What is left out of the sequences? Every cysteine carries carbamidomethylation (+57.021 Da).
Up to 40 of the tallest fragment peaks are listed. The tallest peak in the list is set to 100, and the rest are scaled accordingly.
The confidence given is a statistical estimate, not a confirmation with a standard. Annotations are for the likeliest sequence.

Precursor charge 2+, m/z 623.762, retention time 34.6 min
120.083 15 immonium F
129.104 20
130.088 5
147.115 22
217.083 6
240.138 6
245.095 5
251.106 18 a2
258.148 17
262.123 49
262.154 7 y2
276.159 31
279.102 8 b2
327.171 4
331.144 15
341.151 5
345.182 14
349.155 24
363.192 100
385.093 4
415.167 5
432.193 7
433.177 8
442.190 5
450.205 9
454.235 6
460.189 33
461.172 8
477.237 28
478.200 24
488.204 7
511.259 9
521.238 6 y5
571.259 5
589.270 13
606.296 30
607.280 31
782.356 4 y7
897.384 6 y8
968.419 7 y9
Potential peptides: {"DYADNFSGDSR": 0.90}
Modified residues: none | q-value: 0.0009 | From protein: Glucokinase (RAK27_06255, A0AAW9JSJ6) | Location: 199-209 | Protein's organism: Carnobacterium maltaromaticum | Observed mass: 1245.509 Da

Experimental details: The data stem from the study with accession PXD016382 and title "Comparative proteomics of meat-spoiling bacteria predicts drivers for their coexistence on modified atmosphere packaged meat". The enzyme used for digestion was trypsin. Setup: Q Exactive HF-X, HCD.